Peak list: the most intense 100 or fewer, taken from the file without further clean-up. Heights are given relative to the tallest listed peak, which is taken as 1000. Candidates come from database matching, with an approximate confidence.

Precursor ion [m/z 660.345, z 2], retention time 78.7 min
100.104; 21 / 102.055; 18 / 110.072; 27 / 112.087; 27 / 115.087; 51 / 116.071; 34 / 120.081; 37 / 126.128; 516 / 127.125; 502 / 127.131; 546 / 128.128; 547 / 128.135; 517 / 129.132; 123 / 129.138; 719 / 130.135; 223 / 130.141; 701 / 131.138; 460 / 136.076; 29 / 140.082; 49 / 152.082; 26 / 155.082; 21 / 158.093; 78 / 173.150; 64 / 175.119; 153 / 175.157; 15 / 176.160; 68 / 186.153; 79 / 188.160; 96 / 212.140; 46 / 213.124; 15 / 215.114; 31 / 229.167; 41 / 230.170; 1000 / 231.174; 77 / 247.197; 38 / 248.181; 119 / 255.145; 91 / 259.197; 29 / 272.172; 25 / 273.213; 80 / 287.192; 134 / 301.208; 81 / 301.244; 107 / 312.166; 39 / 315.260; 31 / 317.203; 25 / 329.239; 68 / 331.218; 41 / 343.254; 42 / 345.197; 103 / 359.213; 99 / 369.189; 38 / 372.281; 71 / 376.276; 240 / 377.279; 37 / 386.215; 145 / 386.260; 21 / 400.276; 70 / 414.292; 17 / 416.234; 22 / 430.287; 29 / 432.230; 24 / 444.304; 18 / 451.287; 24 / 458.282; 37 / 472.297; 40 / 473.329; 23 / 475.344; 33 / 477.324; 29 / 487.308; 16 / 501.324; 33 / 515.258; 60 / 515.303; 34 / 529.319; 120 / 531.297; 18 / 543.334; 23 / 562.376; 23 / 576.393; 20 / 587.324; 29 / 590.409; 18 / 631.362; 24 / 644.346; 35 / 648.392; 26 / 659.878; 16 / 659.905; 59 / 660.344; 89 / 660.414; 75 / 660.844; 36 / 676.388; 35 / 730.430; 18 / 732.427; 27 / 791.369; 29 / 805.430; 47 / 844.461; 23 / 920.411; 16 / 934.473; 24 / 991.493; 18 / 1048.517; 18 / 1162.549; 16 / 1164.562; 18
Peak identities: imm(E) (102.055) | imm(R-NH3) (112.087) | imm(F) (120.081) | reporter (126.128) | reporter (127.125) | reporter (127.131) | reporter (128.128) | reporter (128.135) | reporter (129.132) | reporter (129.138) | reporter (130.135) | reporter (130.141) | reporter (131.138) | y1-NH3 (158.093) | y1 (175.119) | tag ion (230.170) | tag ion iso1 (231.174) | y2-NH3 (255.145) | a1 (259.197) | y2 (272.172) | b1 (287.192) | y3-NH3 (312.166) | y4-NH3 (369.189) | a2 (372.281) | y4 (386.215) | b2 (400.276) | a3 (501.324) | y5 (515.258) | b3 (529.319) | a4 (648.392) | precursor++ (660.344) | precursor++ iso1 (660.844) | b4 (676.388) | y7 (791.369) | b5 (805.430) | y8 (920.411) | b6 (934.473) | b7 (991.493) | b8 (1048.517)
Best hit: (+229.16)-GIEFEEGGPR, very high, 99%
Modified residues: a TMT 6/10/11-plex tag on the N-terminus; Elemental formula: C55[13C]4H91N14[15N]O19; Calculated mass: 1318.6720 Da; Intensity explained: 74%; Bond coverage: 9 of 9; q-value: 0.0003; Measured neutral mass: 1318.675 Da; Order not shown by the fragments: none

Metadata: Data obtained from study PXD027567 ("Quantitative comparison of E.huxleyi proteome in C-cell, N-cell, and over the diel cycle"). This sample is of Emiliania huxleyi origin. Proteins were subjected to digestion with trypsin. The mass spectrometer used was Q Exactive HF, with HCD as the fragmentation method.